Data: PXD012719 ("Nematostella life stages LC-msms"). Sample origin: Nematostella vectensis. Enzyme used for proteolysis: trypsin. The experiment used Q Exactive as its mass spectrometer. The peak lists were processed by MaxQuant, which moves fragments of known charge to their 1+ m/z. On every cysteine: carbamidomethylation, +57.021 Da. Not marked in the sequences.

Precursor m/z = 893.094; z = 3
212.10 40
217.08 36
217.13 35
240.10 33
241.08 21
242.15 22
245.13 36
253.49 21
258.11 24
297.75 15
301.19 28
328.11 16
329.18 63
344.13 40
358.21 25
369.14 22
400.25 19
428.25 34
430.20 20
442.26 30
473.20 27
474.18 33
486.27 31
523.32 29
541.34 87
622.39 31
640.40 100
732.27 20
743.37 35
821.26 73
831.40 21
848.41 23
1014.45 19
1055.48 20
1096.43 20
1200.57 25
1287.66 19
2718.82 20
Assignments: y7 848.41 | b4 329.18 | b5 +V 428.25 | b6 +L 541.34 | b7 +V 640.40 | b12 1200.57 | y2-H2O 217.08 | y4-H2O 473.20 | y4-NH3 474.18 | b3-H2O 212.10 | b6-H2O 523.32 | b7-H2O 622.39 | a4 301.19 | a5 400.25 | int(PF-CO) 217.13 | int(QE-H2O) 240.10 | int(IQ) 242.15 | int(PF) 245.13 | int(QE) 258.11 | int(PFI) 358.21 | int(ANPF) 430.20 | int(PFIQ) 486.27 | int(PFIQQE) 743.37
Matches:
  GTAVVLVCPMDGMEAIANPFIQQES	0.90
PTMs: only the fixed ones | Chemical formula: C115H185N29O38S3 | Cleavages seen: 6 of 24 | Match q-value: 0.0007 | Protein: U6 snRNA-associated Sm-like protein LSm7 (NEMVEDRAFT_v1g243034, A7S5M5) | Taxon: Nematostella vectensis | Observed mass: 2676.260 Da | Order not fixed by the main ion series: G1-V4, C8-G12, M13-N18, P19-S25